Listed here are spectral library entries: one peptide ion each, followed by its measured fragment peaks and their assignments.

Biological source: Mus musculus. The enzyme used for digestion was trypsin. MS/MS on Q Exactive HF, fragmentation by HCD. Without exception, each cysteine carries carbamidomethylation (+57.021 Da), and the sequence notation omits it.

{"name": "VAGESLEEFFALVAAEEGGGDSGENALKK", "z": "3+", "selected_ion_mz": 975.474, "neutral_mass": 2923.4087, "ions": [[1744.8719, 18, "y18"], [1631.7670, 38, "y17"], [1532.6996, 98, "y16"], [1461.6650, 50, "y15"], [1391.6680, 16], [1390.6471, 39, "y14"], [1261.5839, 37, "y13"], [1185.0481, 12], [1132.5624, 100, "y12"], [1120.5420, 10], [1075.5347, 17, "y11"], [1018.5147, 15, "y10"], [863.3660, 11], [846.4647, 43, "y8"], [807.3695, 12], [498.1868, 14], [459.2009, 13], [372.1752, 13, "int(LEE)"], [366.1793, 11, "int(FFA)"], [357.1764, 11, "b4"], [332.1980, 13, "int(FAL)"], [329.1824, 15, "a4"], [327.1311, 11], [304.9750, 36], [274.1026, 31, "int(GES)"], [259.0913, 33, "int(EE)"], [258.1082, 40, "int(AGE)"], [243.1330, 15, "int(LE)"], [228.1341, 49, "b3"], [227.1024, 11], [217.0810, 13, "int(ES)"], [201.1221, 26, "int(SL)"], [201.0864, 12, "int(AE)"], [187.0707, 37, "int(GE)"], [175.1187, 16], [171.1121, 88, "b2"], [147.1123, 16, "y1"], [143.1176, 66, "a2"], [129.1020, 17, "y1-H2O"], [120.0809, 69, "immonium F"]]}
Probability: 0.99

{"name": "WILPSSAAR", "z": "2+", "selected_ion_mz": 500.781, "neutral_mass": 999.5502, "ions": [[869.3459, 14], [815.4026, 21], [814.4915, 9], [758.3190, 32], [757.3174, 16], [732.3984, 12], [701.3911, 52, "y7"], [610.2529, 11], [588.3075, 82, "y6"], [575.3285, 12], [491.2615, 9], [434.6901, 10], [415.2316, 13], [300.1693, 28, "b2"], [294.6580, 11, "y6^2"], [283.1392, 10], [272.1749, 100, "a2"], [271.1760, 12], [255.1481, 31], [242.1479, 11], [228.1334, 11], [227.1529, 10], [225.1217, 10], [213.1584, 11], [200.1422, 15], [187.0860, 12], [185.1638, 16], [185.1277, 34], [175.1183, 39, "y1"], [170.0592, 11], [159.0909, 23, "immonium W"], [157.1330, 84], [147.1123, 22], [143.1173, 11], [132.0806, 10], [131.1174, 22], [130.0858, 16], [130.0645, 12], [129.1019, 30], [120.0805, 23]]}
Probability: 0.99

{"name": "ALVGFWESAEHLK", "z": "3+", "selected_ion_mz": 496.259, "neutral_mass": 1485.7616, "ions": [[999.4822, 11, "y8"], [813.4045, 22, "y7"], [795.3979, 7, "y7-H2O"], [751.4002, 10], [744.4258, 6], [684.3635, 24, "y6"], [636.3699, 5], [597.3322, 5, "y5"], [554.2210, 6], [538.2609, 7], [489.3011, 8], [472.2767, 6], [425.1771, 7, "int(SAEH)"], [397.2528, 8, "y3"], [361.2430, 8], [334.1538, 6, "int(FW)"], [306.1595, 6, "int(FW-CO)"], [260.1953, 12, "y2"], [251.1488, 9, "int(HL)"], [243.0798, 6], [235.1062, 8], [219.1494, 6], [215.0842, 41], [200.1388, 5], [187.1441, 5], [185.1648, 7], [185.1280, 26, "b2"], [177.1020, 15], [175.1188, 7], [175.0854, 9], [170.0598, 7], [159.0910, 60, "immonium W"], [157.1330, 65, "a2"], [147.1122, 18, "y1"], [136.0755, 5], [132.0805, 9], [130.0860, 14, "y1-NH3"], [130.0647, 11], [129.1019, 15, "y1-H2O"], [120.0806, 100, "immonium F"]]}
Probability: 0.99

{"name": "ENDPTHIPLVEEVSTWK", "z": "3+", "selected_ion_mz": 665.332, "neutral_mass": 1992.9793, "ions": [[1187.6309, 45, "y10"], [1017.4941, 18, "b9"], [999.4858, 43, "b9-H2O"], [977.4875, 38, "y8"], [878.4202, 72, "y7"], [860.4156, 24, "y7-H2O"], [807.3563, 36, "b7"], [789.3491, 100, "b7-H2O"], [761.3602, 9], [750.3879, 9], [749.3750, 38, "y6"], [694.2798, 24, "b6"], [676.2647, 71, "b6-H2O"], [648.2738, 17], [620.3372, 44, "y5"], [521.2693, 66, "y4"], [449.2483, 23, "int(PTHI)"], [434.2391, 19, "y3"], [358.1609, 17, "int(VEE)"], [341.1080, 17, "b3-H2O"], [336.1655, 34, "int(PTH)"], [333.1915, 49, "y2"], [304.9881, 11], [259.0924, 16, "int(EE)"], [258.1449, 9], [251.1019, 19], [229.1169, 28, "int(VE)"], [226.0813, 34, "b2-H2O"], [215.1385, 18], [211.1438, 24, "int(IP)"], [201.1232, 31, "int(VE-CO)"], [199.0707, 16], [183.1488, 43, "int(IP-CO)"], [175.1185, 32], [159.0908, 50, "immonium W"], [147.1121, 36, "y1"], [136.0754, 42], [130.0857, 29, "y1-NH3"], [129.1022, 56, "y1-H2O"], [120.0807, 61]]}
Probability: 0.99

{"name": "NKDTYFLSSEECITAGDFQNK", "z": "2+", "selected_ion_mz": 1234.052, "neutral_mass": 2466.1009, "ions": [[1846.7987, 22], [1845.8232, 41, "y16"], [1698.7428, 16, "y15"], [1585.6677, 81, "y14"], [1498.6101, 18], [1411.5729, 14], [1282.5750, 17, "y11"], [1153.5251, 22, "y10"], [1133.0516, 15], [993.4907, 21, "y9"], [882.4279, 44, "b7"], [880.4152, 99, "y8"], [779.3638, 64, "y7"], [769.3443, 22, "b6"], [708.3230, 98, "y6"], [651.3051, 15, "y5"], [622.2809, 25, "b5"], [604.2661, 14, "b5-H2O"], [557.3615, 22], [536.2853, 83, "y4"], [459.2153, 22, "b4"], [441.2111, 16, "b4-H2O"], [372.1862, 19, "y3-NH3"], [362.1300, 16], [358.1699, 61, "b3"], [341.1447, 23, "b3-NH3"], [304.9731, 49], [261.1545, 54, "y2"], [254.1132, 14], [244.1280, 19, "y2-NH3"], [243.1433, 54, "b2"], [226.1172, 49, "b2-NH3"], [216.0969, 21], [209.0910, 53], [204.0861, 26], [175.1182, 18], [147.1117, 18, "y1"], [138.0545, 20], [129.1021, 100, "y1-H2O"], [120.0805, 20, "immonium F"]]}
Probability: 0.99